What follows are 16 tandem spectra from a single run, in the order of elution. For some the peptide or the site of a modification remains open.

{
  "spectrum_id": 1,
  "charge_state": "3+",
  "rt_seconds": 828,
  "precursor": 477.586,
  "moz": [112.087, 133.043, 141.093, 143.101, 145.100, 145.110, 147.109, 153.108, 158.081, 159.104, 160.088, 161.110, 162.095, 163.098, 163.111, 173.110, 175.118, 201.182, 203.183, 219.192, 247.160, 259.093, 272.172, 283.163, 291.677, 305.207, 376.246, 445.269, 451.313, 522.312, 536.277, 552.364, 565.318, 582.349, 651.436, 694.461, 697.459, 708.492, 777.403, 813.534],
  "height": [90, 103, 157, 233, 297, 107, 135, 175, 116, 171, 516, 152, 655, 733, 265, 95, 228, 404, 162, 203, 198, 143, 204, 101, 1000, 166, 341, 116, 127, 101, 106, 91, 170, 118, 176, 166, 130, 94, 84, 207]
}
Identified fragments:
immonium R-NH3	112.087
immonium C(cam)	133.043
y1+	175.118
y2+	272.172
y5-NH3++	283.163
y5++	291.677
b1+	376.246
b2+	536.277
y5-NH3+	565.318
y5+	582.349
y7-NH3+	777.403
Top candidate: [+304.2054]-AC[+57.0215]TPDGPRPR, probability 99%
Calculated mass: 1429.7403 Da | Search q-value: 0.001 | Observed mass: 1429.736 Da | Residues whose order the peaks leave open: T3-D5, G6-R8

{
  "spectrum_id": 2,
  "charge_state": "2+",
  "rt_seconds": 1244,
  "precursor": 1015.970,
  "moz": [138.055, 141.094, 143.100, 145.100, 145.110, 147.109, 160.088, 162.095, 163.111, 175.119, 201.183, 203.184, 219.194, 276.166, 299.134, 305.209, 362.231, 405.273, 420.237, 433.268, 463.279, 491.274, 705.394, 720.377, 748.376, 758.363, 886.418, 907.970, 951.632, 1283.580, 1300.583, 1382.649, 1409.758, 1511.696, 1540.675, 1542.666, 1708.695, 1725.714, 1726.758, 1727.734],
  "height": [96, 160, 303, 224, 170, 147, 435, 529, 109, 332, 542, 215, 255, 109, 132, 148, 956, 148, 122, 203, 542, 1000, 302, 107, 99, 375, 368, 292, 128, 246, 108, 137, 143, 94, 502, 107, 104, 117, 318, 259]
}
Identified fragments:
y1+	175.119
int P[+15.9949]GQ	299.134
tag ion	305.209
b1+	362.231
a2+	463.279
b2+	491.274
a5+	720.377
b5+	748.376
y7+	758.363
y9+	886.418
y13+	1283.580
y16+	1540.675
Top candidate: [+304.2054]-GEP[+15.9949]GSPGENGAP[+15.9949]GQMGPR, probability 30%; [+304.2054]-GEP[+15.9949]GSPGENGAPGQM[+15.9949]GPR, probability 5%; another sequence or form, probability 65%
Same sequence; the site is what is uncertain.
Observed mass: 2029.925 Da

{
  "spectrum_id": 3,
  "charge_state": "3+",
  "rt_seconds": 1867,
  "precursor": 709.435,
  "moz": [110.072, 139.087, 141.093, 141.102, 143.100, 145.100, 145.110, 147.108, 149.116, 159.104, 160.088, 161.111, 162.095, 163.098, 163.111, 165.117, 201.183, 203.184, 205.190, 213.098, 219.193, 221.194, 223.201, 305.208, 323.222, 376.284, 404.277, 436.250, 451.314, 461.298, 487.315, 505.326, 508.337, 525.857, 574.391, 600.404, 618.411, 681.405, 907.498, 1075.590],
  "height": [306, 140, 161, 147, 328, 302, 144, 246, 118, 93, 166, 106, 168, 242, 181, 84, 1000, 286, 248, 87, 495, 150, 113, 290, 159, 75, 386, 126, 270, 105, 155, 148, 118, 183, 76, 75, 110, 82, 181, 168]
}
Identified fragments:
tag ion	305.208
a1+	376.284
b1+	404.277
y1+	451.314
b2-H2O+	487.315
b2+	505.326
b4++	525.857
b5++	574.391
b3-H2O+	600.404
b3+	618.411
y3+	681.405
y5+	907.498
y7+	1075.590
Top candidate: [+304.2054]-VTIK[+304.2054]PAPETEK[+304.2054] with an M+1 precursor, probability 99%
Calculated mass: 2124.2922 Da | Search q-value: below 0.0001 | Observed mass: 2125.283 Da (M+1 peak) | Residues whose order the peaks leave open: P7-E8, T9-E10

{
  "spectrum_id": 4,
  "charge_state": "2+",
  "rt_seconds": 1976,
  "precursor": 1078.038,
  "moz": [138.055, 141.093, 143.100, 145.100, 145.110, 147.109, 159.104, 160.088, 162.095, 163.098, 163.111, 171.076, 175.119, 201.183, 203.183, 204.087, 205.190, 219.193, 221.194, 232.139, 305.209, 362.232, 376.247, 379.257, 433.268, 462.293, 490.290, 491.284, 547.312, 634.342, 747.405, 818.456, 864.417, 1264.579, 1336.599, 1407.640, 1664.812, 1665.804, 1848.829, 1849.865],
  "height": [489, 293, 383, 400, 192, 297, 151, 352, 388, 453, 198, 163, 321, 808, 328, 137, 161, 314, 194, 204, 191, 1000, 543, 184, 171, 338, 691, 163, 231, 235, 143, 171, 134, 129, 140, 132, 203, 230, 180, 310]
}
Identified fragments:
y1+	175.119
y2+	232.139
tag ion	305.209
b1+	376.247
b2+	433.268
b3+	547.312
b4+	634.342
b6+	818.456
y13+	1264.579
Top candidate: [+304.2054]-AGNSLAASTAEETAGSAQGR with an M+2 precursor, probability 80%; [+304.2054]-AGNSLAASTAEETAGSAQ[+0.9840]GR with an M+1 precursor, probability 10%
Either deamidation, or the instrument picked a heavier isotope.
Observed mass: 2154.061 Da (M+2 peak)

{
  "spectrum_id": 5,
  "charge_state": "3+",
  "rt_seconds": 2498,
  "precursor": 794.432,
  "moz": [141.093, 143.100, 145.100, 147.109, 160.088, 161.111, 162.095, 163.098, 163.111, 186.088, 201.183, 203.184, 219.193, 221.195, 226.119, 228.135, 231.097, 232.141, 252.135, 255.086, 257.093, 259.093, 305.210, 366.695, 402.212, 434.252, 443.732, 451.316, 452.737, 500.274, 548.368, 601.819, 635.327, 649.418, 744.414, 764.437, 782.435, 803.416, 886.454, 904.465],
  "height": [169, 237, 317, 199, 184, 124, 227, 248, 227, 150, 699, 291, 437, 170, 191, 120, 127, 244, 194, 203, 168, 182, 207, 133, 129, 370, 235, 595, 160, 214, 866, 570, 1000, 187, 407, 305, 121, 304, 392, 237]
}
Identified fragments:
tag ion	305.210
b1+	434.252
y1+	451.316
y2+	548.368
b3+	635.327
y3+	649.418
y4+	764.437
b5+	803.416
b6-H2O+	886.454
b6+	904.465
Top candidate: [+304.2054]-ESNPATINAATELDTPK[+304.2054] with an M+1 precursor, probability 99%
Calculated mass: 2379.2743 Da | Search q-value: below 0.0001 | Observed mass: 2380.274 Da (M+1 peak) | Residues whose order the peaks leave open: S2-N3, P4-A5, I7-L13

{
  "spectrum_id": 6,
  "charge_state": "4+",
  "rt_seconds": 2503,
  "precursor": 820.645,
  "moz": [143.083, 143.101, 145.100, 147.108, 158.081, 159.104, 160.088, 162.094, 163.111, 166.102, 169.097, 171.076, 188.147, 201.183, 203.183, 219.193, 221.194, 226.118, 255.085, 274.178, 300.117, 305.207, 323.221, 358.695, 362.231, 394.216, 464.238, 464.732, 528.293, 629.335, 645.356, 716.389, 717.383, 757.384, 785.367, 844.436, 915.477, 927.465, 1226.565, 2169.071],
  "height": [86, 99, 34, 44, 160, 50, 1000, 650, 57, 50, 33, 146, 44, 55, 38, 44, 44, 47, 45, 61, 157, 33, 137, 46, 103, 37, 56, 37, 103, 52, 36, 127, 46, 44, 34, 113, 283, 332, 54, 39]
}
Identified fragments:
int GPA	226.118
int GEP[+15.9949]	300.117
b1+	362.231
y10++	464.238
y6+	528.293
y7+	629.335
b4+	645.356
b5+	716.389
y8+	757.384
b7+	844.436
b8+	915.477
y10+	927.465
y13+	1226.565
Top candidate: [+304.2054]-GP[+15.9949]P[+15.9949]GAAGAP[+15.9949]GPQGFQGPAGEP[+15.9949]GEP[+15.9949]GQTGPAGAR, probability 35%; another sequence or form, probability 65%
Observed mass: 3278.551 Da

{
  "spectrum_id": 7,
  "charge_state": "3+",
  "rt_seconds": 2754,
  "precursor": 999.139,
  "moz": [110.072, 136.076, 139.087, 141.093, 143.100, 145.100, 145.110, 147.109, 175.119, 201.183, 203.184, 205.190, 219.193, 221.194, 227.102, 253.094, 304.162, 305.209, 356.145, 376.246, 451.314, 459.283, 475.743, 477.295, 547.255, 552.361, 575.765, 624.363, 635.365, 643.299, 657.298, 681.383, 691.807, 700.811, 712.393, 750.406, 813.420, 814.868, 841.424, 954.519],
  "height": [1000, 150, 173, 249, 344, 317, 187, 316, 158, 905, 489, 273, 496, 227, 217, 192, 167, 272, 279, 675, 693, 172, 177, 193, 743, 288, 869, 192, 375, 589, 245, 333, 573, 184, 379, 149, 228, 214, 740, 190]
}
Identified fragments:
immonium H	110.072
immonium Y	136.076
int PE	227.102
int HD	253.094
tag ion	305.209
int PEE	356.145
b1+	376.246
y1+	451.314
b2-H2O+	459.283
b2+	477.295
b7++	547.255
y2+	552.361
b8++	575.765
b3+	624.363
b9++	657.298
b4+	681.383
b10-H2O++	691.807
b10++	700.811
y3+	712.393
a5+	813.420
b12++	814.868
b5+	841.424
y5+	954.519
Top candidate: [+304.2054]-ATFGC[+57.0215]HDGYSLDGPEEIEC[+57.0215]TK[+304.2054] with an M+1 precursor, probability 99%
Calculated mass: 2993.3996 Da | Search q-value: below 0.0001 | Observed mass: 2994.395 Da (M+1 peak) | Residues whose order the peaks leave open: H6-D7, L11-D12, G13-E16, I17-E18

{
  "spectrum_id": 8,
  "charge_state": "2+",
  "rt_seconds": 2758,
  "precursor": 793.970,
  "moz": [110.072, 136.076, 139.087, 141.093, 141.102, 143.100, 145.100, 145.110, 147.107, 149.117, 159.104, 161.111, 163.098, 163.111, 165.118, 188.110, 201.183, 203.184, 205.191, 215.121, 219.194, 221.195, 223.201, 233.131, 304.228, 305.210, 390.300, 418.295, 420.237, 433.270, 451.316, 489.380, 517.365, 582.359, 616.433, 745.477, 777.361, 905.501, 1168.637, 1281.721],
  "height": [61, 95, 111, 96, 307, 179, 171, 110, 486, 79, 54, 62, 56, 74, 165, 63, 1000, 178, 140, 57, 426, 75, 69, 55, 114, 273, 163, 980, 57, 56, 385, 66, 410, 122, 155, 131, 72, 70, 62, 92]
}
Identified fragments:
tag ion	305.210
a1+	390.300
b1+	418.295
y1+	451.316
b2+	517.365
y2+	582.359
b3+	616.433
b4+	745.477
b5+	905.501
y7+	1168.637
Top candidate: [+304.2054]-LVVEC[+57.0215]VMK[+304.2054] with an M+1 precursor, probability 99%
Calculated mass: 1584.9193 Da | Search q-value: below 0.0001 | Observed mass: 1585.925 Da (M+1 peak) | Residues whose order the peaks leave open: none

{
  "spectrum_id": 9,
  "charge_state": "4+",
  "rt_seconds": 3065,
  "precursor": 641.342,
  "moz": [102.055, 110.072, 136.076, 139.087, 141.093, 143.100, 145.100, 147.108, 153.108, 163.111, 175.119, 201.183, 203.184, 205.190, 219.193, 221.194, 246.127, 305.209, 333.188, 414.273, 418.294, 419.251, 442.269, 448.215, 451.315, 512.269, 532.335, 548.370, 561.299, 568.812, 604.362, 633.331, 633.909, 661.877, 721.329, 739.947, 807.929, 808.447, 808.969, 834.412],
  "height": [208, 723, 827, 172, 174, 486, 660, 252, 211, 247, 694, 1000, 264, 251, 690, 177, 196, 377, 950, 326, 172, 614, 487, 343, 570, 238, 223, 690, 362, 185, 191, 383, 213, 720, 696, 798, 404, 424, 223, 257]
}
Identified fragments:
immonium E	102.055
immonium Y	136.076
y1+	175.119
y3+	333.188
b1+	419.251
y4+	448.215
b2+	532.335
y5+	561.299
b5++	604.362
b6++	661.877
y6+	721.329
b8++	807.929
y7+	834.412
Top candidate: [+304.2054]-NLNEK[+304.2054]DYELLC[+57.0215]LDGTR with an M+1 precursor, probability 99%
Calculated mass: 2560.3417 Da | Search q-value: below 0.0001 | Observed mass: 2561.339 Da (M+1 peak) | Residues whose order the peaks leave open: N3-K5, Y7-E8, G14-T15

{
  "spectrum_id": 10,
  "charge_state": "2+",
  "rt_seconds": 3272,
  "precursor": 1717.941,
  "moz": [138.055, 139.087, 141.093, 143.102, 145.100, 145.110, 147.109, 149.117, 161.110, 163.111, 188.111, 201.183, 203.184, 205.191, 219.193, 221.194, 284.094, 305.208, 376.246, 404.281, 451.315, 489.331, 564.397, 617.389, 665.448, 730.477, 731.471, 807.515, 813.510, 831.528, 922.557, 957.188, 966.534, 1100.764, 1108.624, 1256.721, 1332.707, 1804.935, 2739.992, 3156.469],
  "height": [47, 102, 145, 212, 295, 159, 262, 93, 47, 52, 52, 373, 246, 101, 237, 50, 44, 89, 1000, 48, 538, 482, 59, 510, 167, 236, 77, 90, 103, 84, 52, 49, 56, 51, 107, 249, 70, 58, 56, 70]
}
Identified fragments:
tag ion	305.208
b1+	376.246
y1+	451.315
b2+	489.331
y2+	564.397
b3+	617.389
y3+	665.448
b4+	730.477
y5+	807.515
b5-H2O+	813.510
b5+	831.528
y6+	922.557
b7+	1108.624
Top candidate: [+304.2054]-AIQLTYNPDESSK[+304.2054]PNMIDAATLK[+304.2054] with an M+2 precursor, probability 95%
Calculated mass: 3431.8738 Da | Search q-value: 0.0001 | Observed mass: 3433.867 Da (M+2 peak) | Residues whose order the peaks leave open: Y6-N7, P8-I17

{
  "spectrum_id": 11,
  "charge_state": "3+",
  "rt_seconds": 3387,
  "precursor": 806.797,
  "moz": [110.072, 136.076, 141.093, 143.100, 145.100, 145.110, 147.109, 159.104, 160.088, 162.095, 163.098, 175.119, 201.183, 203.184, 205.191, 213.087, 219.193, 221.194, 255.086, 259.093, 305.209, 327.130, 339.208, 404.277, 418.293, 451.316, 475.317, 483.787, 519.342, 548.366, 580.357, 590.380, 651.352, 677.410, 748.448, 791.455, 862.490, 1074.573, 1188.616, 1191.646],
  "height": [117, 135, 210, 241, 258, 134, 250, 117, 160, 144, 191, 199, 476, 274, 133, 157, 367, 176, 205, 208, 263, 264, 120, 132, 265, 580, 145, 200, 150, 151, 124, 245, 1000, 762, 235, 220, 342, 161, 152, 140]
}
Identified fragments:
tag ion	305.209
int PDN	327.130
y3++	339.208
y1+	451.316
b2+	519.342
y2+	580.357
b3+	590.380
b4+	677.410
b5+	748.448
y4+	791.455
b7+	862.490
b9+	1074.573
b10+	1188.616
Top candidate: [+304.2054]-TLASAGGPDNLVLLNPEK[+304.2054] with an M+1 precursor, probability 98%
Calculated mass: 2416.3787 Da | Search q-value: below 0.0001 | Observed mass: 2417.369 Da (M+1 peak) | Residues whose order the peaks leave open: T1-L2, P8-D9, L11-L14

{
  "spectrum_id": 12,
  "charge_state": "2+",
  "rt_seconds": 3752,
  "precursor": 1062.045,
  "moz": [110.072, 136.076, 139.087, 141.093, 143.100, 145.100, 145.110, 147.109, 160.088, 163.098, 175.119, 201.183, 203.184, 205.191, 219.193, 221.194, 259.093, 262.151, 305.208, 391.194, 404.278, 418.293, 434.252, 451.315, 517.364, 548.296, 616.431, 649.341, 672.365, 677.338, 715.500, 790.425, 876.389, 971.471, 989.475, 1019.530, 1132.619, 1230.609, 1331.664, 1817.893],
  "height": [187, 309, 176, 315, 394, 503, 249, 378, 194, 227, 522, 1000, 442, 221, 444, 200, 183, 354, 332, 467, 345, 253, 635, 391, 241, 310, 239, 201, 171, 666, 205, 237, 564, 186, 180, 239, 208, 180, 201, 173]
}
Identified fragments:
y1+	175.119
y2+	262.151
y3+	391.194
b1+	434.252
b2+	548.296
a3+	649.341
b3+	677.338
b4+	790.425
y7+	876.389
y8-H2O+	971.471
y8+	989.475
b7+	1019.530
b8+	1132.619
y11+	1230.609
y12+	1331.664
Top candidate: [+304.2054]-ENEITGALLPC[+57.0215]LDESR with an M+2 precursor, probability 99%
Calculated mass: 2120.0726 Da | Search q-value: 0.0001 | Observed mass: 2122.075 Da (M+2 peak) | Residues whose order the peaks leave open: G6-A7, P10-D13

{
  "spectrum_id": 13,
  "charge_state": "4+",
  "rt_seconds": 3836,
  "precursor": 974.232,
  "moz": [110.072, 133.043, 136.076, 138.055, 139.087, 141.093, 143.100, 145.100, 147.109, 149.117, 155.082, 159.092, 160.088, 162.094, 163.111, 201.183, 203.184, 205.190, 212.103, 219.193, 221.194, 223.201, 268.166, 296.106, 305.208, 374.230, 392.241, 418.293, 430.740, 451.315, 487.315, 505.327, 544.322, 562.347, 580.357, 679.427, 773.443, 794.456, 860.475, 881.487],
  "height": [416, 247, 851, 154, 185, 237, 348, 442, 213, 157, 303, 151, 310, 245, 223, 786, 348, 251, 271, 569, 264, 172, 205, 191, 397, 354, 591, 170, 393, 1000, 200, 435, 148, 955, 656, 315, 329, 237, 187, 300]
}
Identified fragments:
immonium H	110.072
immonium C(cam)	133.043
immonium Y	136.076
int GP	155.082
int PN	212.103
int LGP	268.166
b1+	392.241
y1+	451.315
b2-H2O+	487.315
b2+	505.327
b3+	562.347
y2+	580.357
y3+	679.427
b5+	773.443
y4+	794.456
b6+	860.475
y5+	881.487
Top candidate: [+304.2054]-SLGPNSC[+57.0215]SAN[+0.9840]GPGLYLIHGPNLYC[+57.0215]YSDVEK[+304.2054] with an M+2 precursor, probability 75%; [+304.2054]-SLGPNSC[+57.0215]SANGPGLYLIHGPN[+0.9840]LYC[+57.0215]YSDVEK[+304.2054] with an M+2 precursor, probability 10%; another sequence or form, probability 15%
Observed mass: 3892.899 Da (M+2 peak)

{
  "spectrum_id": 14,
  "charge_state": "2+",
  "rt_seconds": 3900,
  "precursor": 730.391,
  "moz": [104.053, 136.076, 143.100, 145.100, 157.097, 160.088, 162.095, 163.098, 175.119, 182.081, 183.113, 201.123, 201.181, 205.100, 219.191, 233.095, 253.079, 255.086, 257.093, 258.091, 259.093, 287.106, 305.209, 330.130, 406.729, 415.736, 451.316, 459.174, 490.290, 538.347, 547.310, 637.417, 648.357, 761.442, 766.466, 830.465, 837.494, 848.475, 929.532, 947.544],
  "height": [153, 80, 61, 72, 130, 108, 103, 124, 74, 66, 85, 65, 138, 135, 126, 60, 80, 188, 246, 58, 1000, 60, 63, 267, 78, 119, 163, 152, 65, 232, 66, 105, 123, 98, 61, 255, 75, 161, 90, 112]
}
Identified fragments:
immonium M	104.053
immonium Y	136.076
y1+	182.081
tag ion	305.209
b2+	490.290
b3+	547.310
b4+	648.357
b5+	761.442
b6-H2O+	830.465
b6+	848.475
b7-H2O+	929.532
b7+	947.544
Top candidate: [+304.2054]-GQGTLSVVTMY, probability 99%
Calculated mass: 1458.7695 Da | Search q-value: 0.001 | Observed mass: 1458.767 Da | Residues whose order the peaks leave open: G1-Q2, V8-M10

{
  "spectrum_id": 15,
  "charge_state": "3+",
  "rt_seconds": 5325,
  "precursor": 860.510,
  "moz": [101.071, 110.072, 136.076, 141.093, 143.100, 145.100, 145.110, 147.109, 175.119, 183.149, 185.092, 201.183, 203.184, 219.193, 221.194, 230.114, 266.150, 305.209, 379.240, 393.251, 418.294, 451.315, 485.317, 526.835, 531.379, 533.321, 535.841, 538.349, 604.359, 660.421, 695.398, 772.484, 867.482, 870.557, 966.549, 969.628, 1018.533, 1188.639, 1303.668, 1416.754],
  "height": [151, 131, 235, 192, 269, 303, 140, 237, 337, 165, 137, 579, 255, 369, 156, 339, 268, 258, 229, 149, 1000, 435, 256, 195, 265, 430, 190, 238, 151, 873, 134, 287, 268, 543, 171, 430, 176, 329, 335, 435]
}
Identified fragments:
immonium Q	101.071
tag ion	305.209
b1+	418.294
y1+	451.315
b2+	531.379
y2+	538.349
b3+	660.421
y5+	867.482
b5+	870.557
y6+	966.549
b6+	969.628
Top candidate: [+304.2054]-LLEPLVTQVTTLVNTNSK[+304.2054] with an M+1 precursor, probability 95%
Calculated mass: 2577.5203 Da | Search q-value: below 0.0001 | Observed mass: 2578.508 Da (M+1 peak) | Residues whose order the peaks leave open: P4-L5, T7-L12, N14-N16

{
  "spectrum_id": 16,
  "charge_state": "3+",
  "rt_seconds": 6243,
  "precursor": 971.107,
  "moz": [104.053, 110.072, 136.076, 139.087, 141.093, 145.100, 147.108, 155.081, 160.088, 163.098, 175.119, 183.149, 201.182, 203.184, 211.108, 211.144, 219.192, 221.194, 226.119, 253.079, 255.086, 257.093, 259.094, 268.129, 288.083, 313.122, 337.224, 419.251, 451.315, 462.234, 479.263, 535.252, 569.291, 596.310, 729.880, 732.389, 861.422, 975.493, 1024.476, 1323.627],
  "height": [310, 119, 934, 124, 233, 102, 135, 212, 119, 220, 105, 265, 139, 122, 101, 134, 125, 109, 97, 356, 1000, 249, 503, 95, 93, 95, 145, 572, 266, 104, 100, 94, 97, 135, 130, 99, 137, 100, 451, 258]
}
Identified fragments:
immonium M	104.053
immonium Y	136.076
int P[+15.9949]GP	268.129
b1+	419.251
b4+	732.389
b5+	861.422
b6+	1024.476
b9+	1323.627
Top candidate: [+304.2054]-NPTDEYLEGMMSEAP[+15.9949]GPINFTMF, probability 25%; [+304.2054]-NPTDEYLEGMMSEAPGPINFTM[+15.9949]F, probability 25%; another sequence or form, probability 50%
Same sequence; the site is what is uncertain.
Observed mass: 2910.299 Da

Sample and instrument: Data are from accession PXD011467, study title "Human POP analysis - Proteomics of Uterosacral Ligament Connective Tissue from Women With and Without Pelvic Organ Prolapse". The sample originates from Homo sapiens. Sample details: material: uterosacral ligament connective tissue. The digest was prepared with trypsin. These spectra were measured on Q Exactive.